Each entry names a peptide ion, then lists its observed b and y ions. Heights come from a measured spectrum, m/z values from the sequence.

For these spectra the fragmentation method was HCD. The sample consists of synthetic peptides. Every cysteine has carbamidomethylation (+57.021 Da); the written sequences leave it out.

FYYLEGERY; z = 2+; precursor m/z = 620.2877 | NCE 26
182.08 3 y1
311.14 43 b2
338.18 2 y2
383.69 1 y6++
465.22 7 y7++
467.22 2 y3
474.20 20 b3
524.25 27 y4
529.75 2 b8++
546.75 2 y8++
587.29 3 b4
653.29 44 y5
716.33 2 b5
766.37 49 y6
929.44 100 y7
1058.49 1 b8
1092.50 11 y8

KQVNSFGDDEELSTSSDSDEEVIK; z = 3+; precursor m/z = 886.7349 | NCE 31
147.11 28 y1
260.20 34 y2
356.23 21 b3
359.27 18 y3
470.27 11 b4
488.31 17 y4
557.30 14 b5
560.75 19 b10++
617.35 15 y5
625.27 27 b11++
704.37 23 b6
732.38 18 y6
819.41 46 y7
876.42 23 b8
934.44 57 y8
991.45 30 b9
1021.47 83 y9
1108.50 93 y10
1120.49 50 b10
1209.55 61 y11
1249.53 100 b11
1296.58 70 y12
1362.62 27 b12

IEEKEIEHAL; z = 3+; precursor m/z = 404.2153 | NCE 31
132.10 100 y1
203.14 50 y2
243.13 55 b2
340.20 89 y3
469.24 39 y4
540.27 87 b9++
582.32 45 y5
711.37 92 y6

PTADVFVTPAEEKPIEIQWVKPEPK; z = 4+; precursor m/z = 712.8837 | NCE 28
147.11 6 y1
187.11 11 y3++
199.11 35 b2
244.17 70 y2
270.14 12 b3
349.22 3 y6++
385.17 44 b4
442.26 8 y7++
470.26 24 y4
484.24 36 b5
506.28 5 y8++
531.31 4 y13+++
562.83 10 y9++
574.33 3 y14+++
598.36 14 y5
631.31 50 b6
673.37 100 y17+++
697.42 15 y6
707.05 52 y18+++
730.38 41 b7
732.42 41 y12++
740.08 8 y19+++
789.10 27 y20+++
796.46 9 y13++
822.12 13 y21+++
831.42 24 b8
860.46 11 y22+++
860.99 10 y14++
862.94 7 b16++
869.12 26 b23+++
883.50 23 y7
884.14 12 y23+++
917.82 7 y24+++
919.48 5 b17++
925.51 11 y15++
961.03 7 y16++
983.51 6 b18++
1009.55 92 y17++
1011.56 15 y8
1060.08 32 y18++
1109.61 13 y19++
1183.14 9 y20++
1463.83 6 y12

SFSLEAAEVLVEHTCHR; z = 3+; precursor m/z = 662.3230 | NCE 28
175.12 7 y1
235.11 25 b2
322.14 13 b3
355.66 1 y5++
469.72 2 y7++
472.21 1 y3
526.26 4 y8++
573.26 7 y4
575.79 4 y9++
640.31 8 y10++
675.83 22 y11++
710.32 10 y5
711.35 34 y12++
775.87 54 y13++
832.41 25 y14++
839.36 13 y6
875.93 100 y15++
938.43 11 y7
1051.51 9 y8
1150.58 4 y9

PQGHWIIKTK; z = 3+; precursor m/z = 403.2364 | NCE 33
147.11 39 y1
210.60 17 b4++
226.12 30 b2
245.17 2 y4++
248.16 75 y2
283.14 18 b3
301.72 4 y5++
303.64 50 b5++
360.18 9 b6++
376.26 46 y3
394.76 8 y6++
420.20 100 b4
463.28 20 y7++
480.77 3 b8++
489.34 74 y4
491.80 23 y8++
531.30 5 b9++
555.82 16 y9++
602.42 48 y5
606.28 35 b5
719.36 16 b6
788.50 21 y6
832.45 7 b7
925.56 3 y7

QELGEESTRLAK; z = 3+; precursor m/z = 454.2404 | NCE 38
147.11 54 y1
218.15 22 y2
258.11 12 b2
331.23 8 y3
338.21 16 y6++
402.73 18 y7++
467.25 4 y8++
487.34 13 y4
495.76 43 y9++
588.38 27 y5
607.80 7 b11++
675.41 100 y6
804.46 82 y7
933.50 10 y8
990.52 40 y9

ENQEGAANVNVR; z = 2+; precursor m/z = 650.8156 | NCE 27
175.12 9 y1
244.09 8 b2
274.19 5 y2
336.69 1 y6++
372.15 10 b3
388.23 22 y3
400.72 1 y8++
487.30 15 y4
501.19 8 b4
529.27 10 y10++
558.22 1 b5
586.29 2 y11++
601.34 31 y5
629.25 2 b6
672.38 59 y6
700.29 1 b7
743.42 23 y7
800.44 100 y8
913.40 1 b9
929.48 44 y9
1027.44 1 b10
1057.54 10 y10
1126.51 1 b11

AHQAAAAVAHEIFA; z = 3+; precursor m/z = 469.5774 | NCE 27
209.10 22 b2
237.12 25 y2
337.16 9 b3
408.20 4 b4
464.74 15 b10++
479.24 7 b5
529.26 100 b11++
585.80 50 b12++
621.31 8 b7
659.34 9 b13++
720.38 4 b8
791.42 4 b9

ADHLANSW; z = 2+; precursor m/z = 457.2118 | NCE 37
187.07 1 b2
205.10 38 y1
292.13 14 y2
324.13 100 b3
355.17 1 b7++
437.21 36 b4
508.25 21 b5
622.29 7 b6
709.33 3 b7